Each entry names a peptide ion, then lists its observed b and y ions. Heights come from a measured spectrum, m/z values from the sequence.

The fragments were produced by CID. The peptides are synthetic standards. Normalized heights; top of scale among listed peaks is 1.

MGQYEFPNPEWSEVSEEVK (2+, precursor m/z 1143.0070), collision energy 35
375.224,0.01 y_3
480.191,0.02 b_4
504.266,0.01 y_4
591.298,0.18 y_5
609.234,0.06 b_5
611.285,0.01 y_10++
690.367,0.05 y_6
756.302,0.19 b_6
765.360,0.04 y_13++
819.409,0.04 y_7
838.894,0.06 y_14++
853.355,0.02 b_7
906.441,0.17 y_8
967.398,0.18 b_8
984.947,0.03 y_16++
1048.976,0.03 y_17++
1064.451,0.02 b_9
1077.487,0.02 y_18++
1092.521,0.14 y_9
1193.493,0.06 b_10
1221.563,0.02 y_10
1318.616,0.37 y_11
1379.573,0.07 b_11
1432.659,0.07 y_12
1466.604,0.02 b_12
1529.712,1.00 y_13
1595.647,0.03 b_13
1676.780,0.31 y_14
1694.716,0.06 b_14
1781.748,0.01 b_15
1805.823,0.06 y_15
1910.790,0.02 b_16
1968.886,0.02 y_16

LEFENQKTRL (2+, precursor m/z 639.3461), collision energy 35
243.134,0.12 b_2
288.203,0.07 y_2
380.227,0.06 y_6++
389.251,0.22 y_3
390.202,0.06 b_3
444.749,0.04 y_7++
495.748,0.01 b_8++
517.346,0.19 y_4
518.283,1.00 y_8++
519.245,0.27 b_4
573.799,0.53 b_9++
582.804,0.57 y_9++
633.288,0.01 b_5
645.404,0.06 y_5
759.447,0.25 y_6
761.346,0.04 b_6
888.490,0.15 y_7
889.441,0.08 b_7
990.489,0.04 b_8
1035.558,0.21 y_8
1146.590,0.01 b_9
1164.601,0.01 y_9

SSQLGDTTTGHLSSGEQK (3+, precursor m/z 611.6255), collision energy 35
175.071,0.01 b_2
231.121,0.01 y_4++
275.171,0.01 y_2
303.130,0.05 b_3
318.153,0.01 y_6++
404.214,0.01 y_3
416.214,0.11 b_4
443.225,0.01 y_8++
461.235,0.01 y_4
471.736,0.01 y_9++
473.235,0.01 b_5
522.259,0.02 y_10++
543.247,0.01 b_11++
572.783,0.03 y_11++
588.262,0.01 b_6
599.789,0.16 b_12++
623.307,0.07 y_12++
635.299,0.01 y_6
643.305,0.01 b_13++
680.821,0.10 y_13++
686.821,0.01 b_14++
689.310,0.01 b_7
709.331,1.00 y_14++
715.331,0.01 b_15++
748.384,0.01 y_7
765.873,0.55 y_15++
779.853,0.01 b_16++
790.358,0.01 b_8
829.903,0.17 y_16++
843.882,0.01 b_17++
873.419,0.01 y_17++
885.442,0.01 y_8
891.405,0.01 b_9
942.464,0.01 y_9
1043.512,0.01 y_10
1144.559,0.01 y_11
1198.570,0.01 b_12

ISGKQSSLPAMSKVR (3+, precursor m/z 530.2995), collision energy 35
175.119,0.13 y_1
201.123,0.30 b_2
245.161,0.01 y_4++
258.145,0.01 b_3
274.187,0.05 y_2
301.169,0.05 b_6++
310.681,0.07 y_5++
344.685,0.03 b_7++
346.200,0.03 y_6++
386.240,0.09 b_4
394.726,1.00 y_7++
401.227,0.03 b_8++
402.282,0.14 y_3
449.753,0.05 b_9++
451.268,0.09 y_8++
485.272,0.21 b_10++
489.314,0.24 y_4
494.784,0.13 y_9++
514.298,0.16 b_5
538.300,0.04 y_10++
550.792,0.05 b_11++
594.308,0.08 b_12++
601.330,0.05 b_6
602.329,0.17 y_11++
620.355,0.20 y_5
658.356,0.12 b_13++
666.377,0.05 y_12++
688.362,0.29 b_7
691.392,0.12 y_6
694.888,0.47 y_13++
707.890,0.09 b_14++
738.404,0.24 y_14++
788.445,0.41 y_7
801.446,0.34 b_8
898.499,0.01 b_9
901.529,0.01 y_8
969.536,0.02 b_10
988.561,0.01 y_9
1075.593,0.01 y_10
1100.577,0.01 b_11
1187.609,0.01 b_12
1203.651,0.01 y_11

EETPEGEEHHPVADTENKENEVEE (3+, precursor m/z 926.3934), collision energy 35
259.092,0.01 b_2
277.103,0.02 y_2
360.140,0.02 b_3
376.171,0.02 y_3
457.193,0.01 b_4
505.214,0.01 y_4
519.704,0.01 b_9++
560.244,0.01 y_9++
586.235,0.01 b_5
588.234,0.01 b_10++
619.257,0.02 y_5
636.760,0.01 b_11++
643.257,0.01 b_6
668.281,0.01 y_11++
686.294,0.06 b_12++
703.799,0.01 y_12++
721.813,0.03 b_13++
748.300,0.05 y_6
772.300,0.03 b_7
779.326,0.18 b_14++
801.860,0.19 y_14++
870.390,0.05 y_15++
876.395,0.06 y_7
894.371,0.05 b_16++
901.342,0.01 b_8
938.919,0.06 y_16++
951.393,0.07 b_17++
990.437,0.09 y_8
1003.440,0.08 y_17++
1015.440,0.05 b_18++
1038.401,0.02 b_9
1067.962,0.03 y_18++
1079.962,0.04 b_19++
1096.472,0.27 y_19++
1119.480,0.06 y_9
1136.983,0.11 b_20++
1160.994,0.06 y_20++
1175.460,0.10 b_10
1201.504,0.23 b_21++
1209.520,1.00 y_21++
1220.528,0.16 y_10
1251.039,0.56 b_22++
1260.044,0.21 y_22++
1272.513,0.01 b_11
1315.560,0.13 b_23++
1324.565,0.01 y_23++
1335.555,0.06 y_11
1371.581,0.01 b_12
1406.592,0.08 y_12
1442.618,0.01 b_13
1505.660,0.01 y_13
1557.645,0.01 b_14
1602.713,0.05 y_14
1658.693,0.01 b_15
1739.772,0.01 y_15
1787.735,0.01 b_16
1876.831,0.01 y_16
1901.778,0.01 b_17

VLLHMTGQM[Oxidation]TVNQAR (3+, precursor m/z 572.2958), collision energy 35
175.119,0.02 y_1
213.160,0.03 b_2
232.155,0.01 b_4++
244.632,0.02 y_4++
246.156,0.04 y_2
294.167,0.02 y_5++
326.244,0.01 b_3
344.690,0.02 y_6++
374.215,0.07 y_3
376.710,0.01 b_7++
418.208,0.20 y_7++
440.739,0.14 b_8++
463.303,0.05 b_4
482.237,0.11 y_8++
488.258,1.00 y_4
510.748,0.10 y_9++
514.257,0.37 b_9++
564.781,0.27 b_10++
587.326,0.23 y_5
594.343,0.04 b_5
614.315,0.39 b_11++
626.792,0.02 y_11++
671.336,0.05 b_12++
688.374,0.32 y_6
695.322,0.11 y_12++
695.391,0.11 b_6
735.366,0.11 b_13++
751.864,0.26 y_13++
752.412,0.26 b_7
770.884,0.05 b_14++
808.406,0.04 y_14++
835.409,0.08 y_7
880.471,0.17 b_8
963.468,0.01 y_8
1027.506,0.03 b_9
1128.554,0.01 b_10
1227.622,0.01 b_11

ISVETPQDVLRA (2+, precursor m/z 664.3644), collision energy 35
201.123,0.01 b_2
246.156,0.07 y_2
300.192,0.01 b_3
351.201,0.01 y_6++
359.240,0.11 y_3
429.234,0.13 b_4
450.251,0.04 y_8++
458.309,0.07 y_4
514.772,0.02 y_9++
530.282,0.12 b_5
564.306,0.32 y_10++
573.336,0.05 y_5
607.822,0.06 y_11++
619.841,0.33 b_11++
627.335,0.01 b_6
701.394,0.02 y_6
755.393,0.02 b_7
798.447,1.00 y_7
870.420,0.06 b_8
899.495,0.53 y_8
969.489,0.07 b_9
1028.537,0.32 y_9
1082.573,0.09 b_10
1127.605,0.11 y_10
1214.638,0.02 y_11

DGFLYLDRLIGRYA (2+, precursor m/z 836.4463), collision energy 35
253.118,0.01 y_2
320.124,0.02 b_3
409.219,0.01 y_3
424.759,0.18 y_7++
433.208,0.01 b_4
466.241,0.02 y_4
482.272,0.01 y_8++
490.745,0.01 b_8++
538.814,0.01 y_9++
547.287,0.01 b_9++
579.325,0.03 y_5
596.271,0.01 b_5
620.346,0.01 y_10++
632.340,0.01 b_11++
676.888,0.01 y_11++
692.409,0.03 y_6
709.356,0.01 b_6
710.391,0.07 b_12++
750.422,0.01 y_12++
778.933,1.00 y_13++
791.922,0.03 b_13++
824.383,0.01 b_7
848.510,0.07 y_7
963.537,0.01 y_8
980.484,0.02 b_8
1076.621,0.01 y_9
1093.568,0.01 b_9
1206.652,0.03 b_10
1239.684,0.01 y_10
1263.673,0.01 b_11
1352.769,0.01 y_11
1419.774,0.01 b_12

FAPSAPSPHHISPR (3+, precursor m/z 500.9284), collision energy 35
175.119,0.03 y_1
180.106,0.01 y_3++
219.113,0.54 b_2
272.172,0.01 y_2
305.177,0.04 y_5++
316.166,0.04 b_3
359.204,0.05 y_3
373.706,0.02 y_6++
403.198,0.06 b_4
465.749,0.09 y_8++
472.288,0.10 y_4
474.235,0.41 b_5
514.275,1.00 y_9++
515.249,0.62 b_10++
549.794,0.20 y_10++
571.791,0.03 b_11++
593.310,0.26 y_11++
609.347,0.03 y_5
615.307,0.01 b_12++
658.320,0.03 b_7
677.355,0.12 y_13++
746.406,0.01 y_6
755.372,0.01 b_8
843.458,0.01 y_7
892.431,0.01 b_9
930.490,0.01 y_8
1027.543,0.01 y_9
1029.490,0.01 b_10
1142.574,0.01 b_11

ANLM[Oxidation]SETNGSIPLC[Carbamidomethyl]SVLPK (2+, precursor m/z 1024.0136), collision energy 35
357.250,0.04 y_3
446.207,0.03 b_4
456.318,0.01 y_4
533.239,0.03 b_5
543.350,0.05 y_5
557.320,0.03 y_10++
662.281,0.03 b_6
693.376,0.03 y_13++
703.381,0.07 y_6
763.329,0.06 b_7
801.414,0.03 y_15++
816.465,0.03 y_7
877.372,0.09 b_8
913.518,1.00 y_8
931.474,0.11 y_17++
934.393,0.10 b_9
988.495,0.13 y_18++
1026.602,0.01 y_9
1113.634,0.06 y_10
1134.510,0.17 b_11
1170.655,0.12 y_11
1231.562,0.04 b_12
1284.698,0.08 y_12
1344.646,0.04 b_13
1385.746,0.10 y_13
1504.677,0.02 b_14
1514.788,0.06 y_14
1591.709,0.03 b_15
1601.820,0.03 y_15
1690.777,0.04 b_16
1748.856,0.01 y_16
1803.862,0.08 b_17
1900.914,0.02 b_18